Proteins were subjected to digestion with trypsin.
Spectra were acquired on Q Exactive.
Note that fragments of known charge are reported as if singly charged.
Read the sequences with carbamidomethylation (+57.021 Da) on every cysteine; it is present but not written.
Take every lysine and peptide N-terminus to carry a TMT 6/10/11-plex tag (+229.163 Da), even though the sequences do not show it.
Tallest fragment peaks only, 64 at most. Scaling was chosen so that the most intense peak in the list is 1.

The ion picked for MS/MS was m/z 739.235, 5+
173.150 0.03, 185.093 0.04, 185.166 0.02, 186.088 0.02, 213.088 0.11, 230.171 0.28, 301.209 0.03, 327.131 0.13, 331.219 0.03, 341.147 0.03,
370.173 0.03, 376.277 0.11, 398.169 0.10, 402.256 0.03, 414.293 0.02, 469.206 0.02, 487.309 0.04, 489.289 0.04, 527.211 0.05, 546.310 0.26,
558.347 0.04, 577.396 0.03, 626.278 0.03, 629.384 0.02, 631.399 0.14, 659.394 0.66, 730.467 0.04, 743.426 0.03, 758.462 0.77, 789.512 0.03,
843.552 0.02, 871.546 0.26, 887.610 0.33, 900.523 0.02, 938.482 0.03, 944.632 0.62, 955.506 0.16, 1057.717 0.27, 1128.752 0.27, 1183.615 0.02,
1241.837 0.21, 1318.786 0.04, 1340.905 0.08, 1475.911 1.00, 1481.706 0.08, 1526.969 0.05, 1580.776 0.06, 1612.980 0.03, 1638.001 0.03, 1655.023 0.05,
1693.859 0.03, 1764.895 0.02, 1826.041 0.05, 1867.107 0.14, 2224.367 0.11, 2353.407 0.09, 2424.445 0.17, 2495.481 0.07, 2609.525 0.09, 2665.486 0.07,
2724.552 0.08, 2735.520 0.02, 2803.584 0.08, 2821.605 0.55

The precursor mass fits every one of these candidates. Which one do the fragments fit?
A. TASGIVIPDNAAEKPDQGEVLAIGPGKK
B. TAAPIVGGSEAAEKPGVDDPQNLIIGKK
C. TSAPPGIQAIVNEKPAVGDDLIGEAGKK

Answer A: TASGIVIPDNAAEKPDQGEVLAIGPGKK. Series b and y, matched ions: 25 for A, 3 for B and 3 for C.

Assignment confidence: high
Peak identities: PD-CO internal (185.093), NA internal (186.088), PD internal (213.088), cleaved tag (230.171), PDN internal (327.131), b1 (331.219), PDQ internal (341.147), y1 (376.277), PDNA internal (398.169), b2 (402.256), PDNAA internal (469.206), EK internal (487.309), b3 (489.289), PDQGE internal (527.211), b4 (546.310), AEK internal (558.347), PDQGEV internal (626.278), AAEK internal (629.384), a5 (631.399), b5 (659.394), a6 (730.467), b6 (758.462), a7 (843.552), b7 (871.546), y4 (887.610), y5 (944.632), y6 (1057.717), y7 (1128.752), y8 (1241.837), y9 (1340.905), y11 (1526.969), y12-NH3 (1638.001), y12 (1655.023), b14 (1826.041), y14 (1867.107), y15 (2224.367), y16 (2353.407), y17 (2424.445), y18 (2495.481), y19 (2609.525), y20 (2724.552), y21-H2O (2803.584), y21 (2821.605)